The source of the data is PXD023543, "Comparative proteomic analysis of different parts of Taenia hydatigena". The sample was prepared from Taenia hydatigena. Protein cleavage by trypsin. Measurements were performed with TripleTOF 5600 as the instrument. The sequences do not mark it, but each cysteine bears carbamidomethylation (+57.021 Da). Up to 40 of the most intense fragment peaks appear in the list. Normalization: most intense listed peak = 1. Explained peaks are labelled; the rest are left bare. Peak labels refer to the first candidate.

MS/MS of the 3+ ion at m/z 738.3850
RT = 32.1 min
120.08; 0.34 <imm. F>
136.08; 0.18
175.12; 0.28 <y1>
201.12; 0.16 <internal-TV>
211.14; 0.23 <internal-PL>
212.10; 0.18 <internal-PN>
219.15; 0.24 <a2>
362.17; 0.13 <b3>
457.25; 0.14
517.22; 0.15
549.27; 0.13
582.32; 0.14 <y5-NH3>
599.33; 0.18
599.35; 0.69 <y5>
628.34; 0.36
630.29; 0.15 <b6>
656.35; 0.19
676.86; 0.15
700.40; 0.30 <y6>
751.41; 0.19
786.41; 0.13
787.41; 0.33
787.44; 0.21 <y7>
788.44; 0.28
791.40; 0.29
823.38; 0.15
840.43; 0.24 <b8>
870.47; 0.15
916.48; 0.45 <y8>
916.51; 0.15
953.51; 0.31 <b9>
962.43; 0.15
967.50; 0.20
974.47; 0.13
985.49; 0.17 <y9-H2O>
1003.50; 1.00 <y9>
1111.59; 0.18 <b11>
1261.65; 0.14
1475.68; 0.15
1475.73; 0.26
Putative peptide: FVDPNGPLLGTVSESTPLVDR - very high, 99%
PTMs: none
Molecular formula: C98H157N25O33
Explained intensity: 56%
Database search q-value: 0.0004
Protein: Glycogen debranching enzyme (TASK_LOCUS4414, A0A158R7U9)
Location: 489-509